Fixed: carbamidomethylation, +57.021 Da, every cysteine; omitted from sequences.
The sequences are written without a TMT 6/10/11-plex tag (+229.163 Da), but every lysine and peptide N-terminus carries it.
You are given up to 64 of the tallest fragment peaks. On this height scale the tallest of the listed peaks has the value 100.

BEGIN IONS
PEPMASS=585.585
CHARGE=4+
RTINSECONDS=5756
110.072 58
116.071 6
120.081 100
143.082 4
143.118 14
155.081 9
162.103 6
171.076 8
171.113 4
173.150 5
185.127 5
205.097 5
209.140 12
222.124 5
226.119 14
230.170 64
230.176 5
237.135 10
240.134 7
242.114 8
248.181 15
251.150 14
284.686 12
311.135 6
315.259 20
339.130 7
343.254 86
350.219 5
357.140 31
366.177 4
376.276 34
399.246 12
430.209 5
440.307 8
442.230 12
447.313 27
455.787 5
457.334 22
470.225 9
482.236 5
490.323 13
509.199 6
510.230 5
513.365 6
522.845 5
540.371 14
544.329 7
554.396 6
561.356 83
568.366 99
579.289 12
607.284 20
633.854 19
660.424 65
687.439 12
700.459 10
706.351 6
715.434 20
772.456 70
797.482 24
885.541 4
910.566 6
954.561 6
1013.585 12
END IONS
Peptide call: LPQFGISTPGSDLHVNAK [firm]
Modified residues: only the fixed ones
Formula: C100[13C]8H173N25[15N]2O30
Calculated monoisotopic mass: 2338.3051 Da
Backbone bonds with an ion: 13 of 17
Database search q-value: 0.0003
Species: Homo sapiens
Fragment assignments:
mz,ion
110.072,imm(H)
120.081,imm(F)
143.118,int(GI-CO)
155.081,int(PG)
171.113,int(GI)
205.097,int(FG)
209.140,int(HV-CO)
226.119,int(PQ)
230.170,cleaved tag
237.135,int(HV)
242.114,int(PGS)
251.150,int(LH)
315.259,a1
343.254,b1
350.219,int(LHV)
357.140,int(PGSD)
366.177,int(DLH)
376.276,y1
399.246,y5++
430.209,int(PQFG)
440.307,b2
447.313,y2
455.787,y6++
470.225,int(PGSDL)
540.371,a3
544.329,y3-NH3
561.356,y3
568.366,b3
607.284,int(PGSDLH)
633.854,y10++
660.424,y4
687.439,a4
715.434,b4
772.456,b5
797.482,y5
885.541,b6
910.566,y6
954.561,b7-H2O

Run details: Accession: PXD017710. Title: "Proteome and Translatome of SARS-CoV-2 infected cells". The biological material was derived from Homo sapiens. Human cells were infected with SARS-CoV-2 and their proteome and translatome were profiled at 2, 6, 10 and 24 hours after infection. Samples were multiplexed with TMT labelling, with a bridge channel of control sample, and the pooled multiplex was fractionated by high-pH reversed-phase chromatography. Sample details: run type: fraction series; material: cells; fraction: 8. Peptides were generated by digestion with trypsin. Fragmentation by HCD; spectra measured on Q Exactive HF.